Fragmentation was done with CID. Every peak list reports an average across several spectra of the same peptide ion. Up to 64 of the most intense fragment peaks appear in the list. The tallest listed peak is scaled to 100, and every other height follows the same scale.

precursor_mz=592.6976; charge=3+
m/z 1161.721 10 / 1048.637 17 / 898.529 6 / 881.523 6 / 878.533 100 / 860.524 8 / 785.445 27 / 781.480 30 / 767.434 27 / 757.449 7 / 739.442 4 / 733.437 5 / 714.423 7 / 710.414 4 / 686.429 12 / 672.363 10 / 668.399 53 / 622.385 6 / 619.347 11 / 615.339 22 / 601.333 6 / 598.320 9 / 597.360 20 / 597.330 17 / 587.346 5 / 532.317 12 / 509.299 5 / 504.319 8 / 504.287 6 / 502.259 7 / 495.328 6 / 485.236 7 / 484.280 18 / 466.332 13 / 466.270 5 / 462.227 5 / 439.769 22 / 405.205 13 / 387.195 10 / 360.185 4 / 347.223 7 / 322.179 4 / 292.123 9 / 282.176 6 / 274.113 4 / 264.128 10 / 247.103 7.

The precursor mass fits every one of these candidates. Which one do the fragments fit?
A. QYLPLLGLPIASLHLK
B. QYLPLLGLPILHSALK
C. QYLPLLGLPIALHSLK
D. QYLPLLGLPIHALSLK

(C)
b and y ions that find a matching peak: 14 for A, 13 for B, 16 for C and 14 for D.

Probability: 0.99
Ion assignments: 878.533 [y8], 668.399 [y6], 781.480 [y7], 785.445 [b7], 767.434 [b7-18], 439.769 [y8^2], 615.339 [b5], 597.360 [y5], 484.280 [y4], 597.330 [b5-18], 1048.637 [y10], 405.205 [b3], 686.429 [y13^2], 532.317 [internal PIALH], 619.347 [internal PIALHS], 387.195 [b3-18], 264.128 [a2], 1161.721 [y11], 598.320 [b5-17], 292.123 [b2], 860.524 [y8-18], 757.449 [a7], 347.223 [y3], 502.259 [b4], 485.236 [b4-17], 898.529 [b8], 282.176 [internal PIA], 466.270 [y4-18], 587.346 [a5], 710.414 [b6-18], 274.113 [b2-18], 322.179 [internal ALH]